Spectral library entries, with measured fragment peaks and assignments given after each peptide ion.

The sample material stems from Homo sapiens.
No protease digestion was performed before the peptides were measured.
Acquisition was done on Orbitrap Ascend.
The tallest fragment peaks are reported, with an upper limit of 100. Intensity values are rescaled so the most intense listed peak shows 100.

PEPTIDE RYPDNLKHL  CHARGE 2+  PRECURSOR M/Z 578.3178
110.07	7	imm(H)
129.10	3	?
156.08	2	?
157.11	1	?
221.08	1	?
223.16	2	?
231.12	7	?
251.15	4	y2-H2O
269.16	23	y2
275.15	1	?
355.07	3	?
490.78	2	?
495.25	1	?
532.25	10	b4
560.33	2	?
624.38	1	y5
646.30	2	b5
711.13	6	?
731.38	3	a6
759.38	5	b6
776.41	10	?
870.45	4	b7-NH3
887.47	46	b7
996.54	3	a8
1006.52	46	b8-H2O
1024.53	9	b8
1042.54	18	?
1109.62	3	?
1137.62	15	?
1155.63	100	parent
How sure: high, 99%